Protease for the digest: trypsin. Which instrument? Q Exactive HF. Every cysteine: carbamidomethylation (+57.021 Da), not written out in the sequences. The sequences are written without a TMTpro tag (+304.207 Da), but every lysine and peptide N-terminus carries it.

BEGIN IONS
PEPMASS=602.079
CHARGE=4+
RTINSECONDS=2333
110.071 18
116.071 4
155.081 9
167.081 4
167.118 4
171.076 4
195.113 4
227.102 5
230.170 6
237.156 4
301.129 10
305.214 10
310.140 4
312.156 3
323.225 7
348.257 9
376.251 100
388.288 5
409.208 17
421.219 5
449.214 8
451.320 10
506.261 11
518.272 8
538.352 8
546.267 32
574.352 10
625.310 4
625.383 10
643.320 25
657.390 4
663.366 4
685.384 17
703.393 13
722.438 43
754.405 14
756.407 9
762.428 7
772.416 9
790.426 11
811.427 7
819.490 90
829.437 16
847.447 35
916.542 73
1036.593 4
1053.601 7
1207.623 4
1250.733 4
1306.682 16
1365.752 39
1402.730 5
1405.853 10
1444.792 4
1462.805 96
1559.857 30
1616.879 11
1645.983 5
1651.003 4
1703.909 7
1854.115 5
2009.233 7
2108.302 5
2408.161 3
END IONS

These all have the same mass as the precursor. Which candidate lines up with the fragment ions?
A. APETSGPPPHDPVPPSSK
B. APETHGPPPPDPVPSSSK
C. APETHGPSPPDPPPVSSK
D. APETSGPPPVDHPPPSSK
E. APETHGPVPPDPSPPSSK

D

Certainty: 0.98
Peak assignments: b1+ at 376.251, y5+ at 819.490, y6+ at 916.542, y4+ at 722.438, b6+ at 847.447, int(PPVDH) at 546.267, int(PPPVDH) at 643.320, imm(H) at 110.071, b4-H2O+ at 685.384, int(PPVD) at 409.208, b6-H2O+ at 829.437, b4+ at 703.393, int(PPPVD) at 506.261, b5+ at 790.426, intact tag at 305.214, y1+ at 451.320, y3+ at 625.383, a3+ at 574.352, b5-H2O+ at 772.416, a1+ at 348.257, int(GP) at 155.081, int(PVDH) at 449.214, y2+ at 538.352, a5+ at 762.428, y7+ at 1053.601, int(PE) at 227.102, int(PP) at 195.113, int(PP-CO) at 167.118, int(PVD) at 312.156